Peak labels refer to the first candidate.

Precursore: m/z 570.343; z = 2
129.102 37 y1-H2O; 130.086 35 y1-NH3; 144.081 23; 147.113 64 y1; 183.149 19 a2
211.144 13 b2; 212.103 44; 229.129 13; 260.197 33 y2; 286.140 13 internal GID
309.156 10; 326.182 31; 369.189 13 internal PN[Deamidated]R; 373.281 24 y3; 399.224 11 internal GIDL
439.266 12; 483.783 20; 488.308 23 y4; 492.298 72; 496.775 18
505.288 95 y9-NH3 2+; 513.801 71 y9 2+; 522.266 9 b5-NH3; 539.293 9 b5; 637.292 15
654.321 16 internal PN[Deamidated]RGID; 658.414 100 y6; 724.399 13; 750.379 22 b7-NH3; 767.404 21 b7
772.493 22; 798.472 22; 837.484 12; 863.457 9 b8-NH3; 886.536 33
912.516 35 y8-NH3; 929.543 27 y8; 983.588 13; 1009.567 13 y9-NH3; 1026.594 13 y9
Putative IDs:
#1 IPN[Deamidated]RGIDLLK (favoured, 70%)
#2 IPNR[Deamidated]GIDLLK (outside chance, 30%)
Protein: Matrin-3 (MATR3, P43243); Location: 579-588

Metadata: Taxon: Homo sapiens. Peptides were generated by digestion with trypsin. Fragmentation by HCD.